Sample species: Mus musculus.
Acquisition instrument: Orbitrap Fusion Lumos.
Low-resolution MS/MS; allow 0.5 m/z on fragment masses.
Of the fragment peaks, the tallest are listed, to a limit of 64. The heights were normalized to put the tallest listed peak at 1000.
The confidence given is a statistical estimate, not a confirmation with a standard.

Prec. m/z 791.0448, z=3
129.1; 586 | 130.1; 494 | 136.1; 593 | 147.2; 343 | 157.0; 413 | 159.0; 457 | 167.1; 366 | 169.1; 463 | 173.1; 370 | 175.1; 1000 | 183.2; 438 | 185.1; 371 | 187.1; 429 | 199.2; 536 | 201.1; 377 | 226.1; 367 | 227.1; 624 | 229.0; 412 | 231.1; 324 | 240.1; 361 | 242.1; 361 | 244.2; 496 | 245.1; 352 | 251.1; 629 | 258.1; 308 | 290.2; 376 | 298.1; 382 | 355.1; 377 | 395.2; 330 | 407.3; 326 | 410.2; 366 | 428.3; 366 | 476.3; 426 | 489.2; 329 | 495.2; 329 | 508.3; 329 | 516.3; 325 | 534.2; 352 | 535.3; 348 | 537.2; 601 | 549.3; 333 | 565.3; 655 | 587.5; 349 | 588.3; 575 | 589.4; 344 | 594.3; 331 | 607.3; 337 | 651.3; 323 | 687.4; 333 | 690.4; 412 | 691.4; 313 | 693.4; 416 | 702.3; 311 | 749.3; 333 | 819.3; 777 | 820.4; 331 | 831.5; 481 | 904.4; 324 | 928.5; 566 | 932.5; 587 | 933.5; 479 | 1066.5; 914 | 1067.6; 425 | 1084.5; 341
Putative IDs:
#1 GTPPET(ph)PPEALVSSPGSVVQADR - leaning
#2 GTPPETPPEALVSS(ph)PGSVVQADR - doubtful
#3 GTPPETPPEALVS(ph)SPGSVVQADR - doubtful
#4 GT(ph)PPETPPEALVSSPGSVVQADR - doubtful
Positional isomers that this scan does not fully resolve.
Protein's organism: Mus musculus
Neutral mass: 2370.113 Da
Fragment annotation (best match):
159.0  b2
175.1  y1
290.2  y2
489.2  y4
588.3  y5
687.4  y6
693.4  y14++
831.5  y8
928.5  y9